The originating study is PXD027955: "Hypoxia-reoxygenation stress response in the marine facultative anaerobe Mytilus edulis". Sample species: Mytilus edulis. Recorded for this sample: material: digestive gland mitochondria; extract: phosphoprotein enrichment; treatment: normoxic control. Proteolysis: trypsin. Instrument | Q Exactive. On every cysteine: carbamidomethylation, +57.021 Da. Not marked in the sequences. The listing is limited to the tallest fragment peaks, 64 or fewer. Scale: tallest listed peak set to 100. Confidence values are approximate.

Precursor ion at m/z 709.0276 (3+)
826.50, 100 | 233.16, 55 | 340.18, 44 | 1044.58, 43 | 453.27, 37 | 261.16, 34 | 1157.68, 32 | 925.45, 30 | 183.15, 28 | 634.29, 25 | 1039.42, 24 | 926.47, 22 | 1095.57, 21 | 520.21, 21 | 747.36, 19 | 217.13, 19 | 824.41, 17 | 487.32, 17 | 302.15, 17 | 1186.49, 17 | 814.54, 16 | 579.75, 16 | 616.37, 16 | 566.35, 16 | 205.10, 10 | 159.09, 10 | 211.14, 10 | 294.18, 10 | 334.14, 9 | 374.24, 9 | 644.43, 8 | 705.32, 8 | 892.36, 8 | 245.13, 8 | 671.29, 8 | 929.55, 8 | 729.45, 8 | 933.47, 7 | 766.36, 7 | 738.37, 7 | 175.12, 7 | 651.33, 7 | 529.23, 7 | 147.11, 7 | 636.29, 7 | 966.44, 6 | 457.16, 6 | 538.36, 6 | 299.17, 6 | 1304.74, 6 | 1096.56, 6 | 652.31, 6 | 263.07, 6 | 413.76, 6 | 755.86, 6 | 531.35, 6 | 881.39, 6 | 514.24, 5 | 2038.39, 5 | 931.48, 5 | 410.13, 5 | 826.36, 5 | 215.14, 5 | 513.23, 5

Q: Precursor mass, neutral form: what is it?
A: Result 2124.061 Da; calc: (m/z − 1.00728) × 3.

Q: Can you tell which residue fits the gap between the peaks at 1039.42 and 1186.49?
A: That is a gap of 147.07, so it matches phenylalanine (F) (residue mass 147.07).

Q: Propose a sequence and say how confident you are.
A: FGEWEKDM(+15.99)FIPIELLNK
Assignment confidence: 99%

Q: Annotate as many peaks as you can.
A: y1 at 147.11 | Imm-W at 159.09 | b2 at 205.10 | y2 at 261.16 | b3 at 334.14 | int PIE at 340.18 | y3 at 374.24 | int DM(+15.99)F at 410.13 | y7^2 at 413.76 | int IPIE at 453.27 | y4 at 487.32 | b4 at 520.21 | int PIELL at 566.35 | y5 at 616.37 | y6 at 729.45 | y7 at 826.50 | b8 at 1039.42 | b9 at 1186.49

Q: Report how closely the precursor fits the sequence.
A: m/z (calc) = 709.0273; error = +0.4 ppm.

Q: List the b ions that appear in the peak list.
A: b2, b3, b4, b8 and b9.

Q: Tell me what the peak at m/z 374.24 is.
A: m/z 374.24 is identified as y3, representing the last 3 residues (LNK), charge 1+.